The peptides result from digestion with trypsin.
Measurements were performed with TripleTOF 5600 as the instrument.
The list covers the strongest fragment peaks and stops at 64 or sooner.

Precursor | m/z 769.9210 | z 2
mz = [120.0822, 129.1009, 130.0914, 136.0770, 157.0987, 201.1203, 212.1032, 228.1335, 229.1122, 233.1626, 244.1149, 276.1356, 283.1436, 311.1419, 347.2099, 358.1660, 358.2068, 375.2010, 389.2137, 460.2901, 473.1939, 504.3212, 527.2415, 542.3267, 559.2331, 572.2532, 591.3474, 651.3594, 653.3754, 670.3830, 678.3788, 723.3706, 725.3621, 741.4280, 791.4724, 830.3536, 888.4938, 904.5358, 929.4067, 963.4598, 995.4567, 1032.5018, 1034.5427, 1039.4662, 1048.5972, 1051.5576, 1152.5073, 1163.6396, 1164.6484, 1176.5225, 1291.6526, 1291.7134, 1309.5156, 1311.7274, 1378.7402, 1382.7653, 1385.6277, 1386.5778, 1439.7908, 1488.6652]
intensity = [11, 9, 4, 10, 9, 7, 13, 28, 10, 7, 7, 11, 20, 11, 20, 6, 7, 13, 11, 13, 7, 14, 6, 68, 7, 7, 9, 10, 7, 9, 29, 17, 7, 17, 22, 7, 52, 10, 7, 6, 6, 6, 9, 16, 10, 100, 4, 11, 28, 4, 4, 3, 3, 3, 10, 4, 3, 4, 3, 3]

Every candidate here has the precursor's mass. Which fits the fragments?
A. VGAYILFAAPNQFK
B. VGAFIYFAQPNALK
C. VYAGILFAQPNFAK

B fits best.

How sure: 0.99
What each peak is:
m/z 542.3267: y5
m/z 670.3830: y6
m/z 741.4280: y7
m/z 888.4938: y8
m/z 1051.5576: y9
m/z 1164.6484: y10
m/z 1311.7274: y11
m/z 1382.7653: y12
m/z 1439.7908: y13
m/z 157.0987: b2
m/z 228.1335: b3
m/z 375.2010: b4
m/z 651.3594: b6
m/z 1034.5427: y9-NH3
m/z 129.1009: a2
m/z 347.2099: a4
m/z 212.1032: int PN
m/z 276.1356: int GAF
m/z 283.1436: int PNA
m/z 311.1419: int YF
m/z 120.0822: imm. F
m/z 136.0770: imm. Y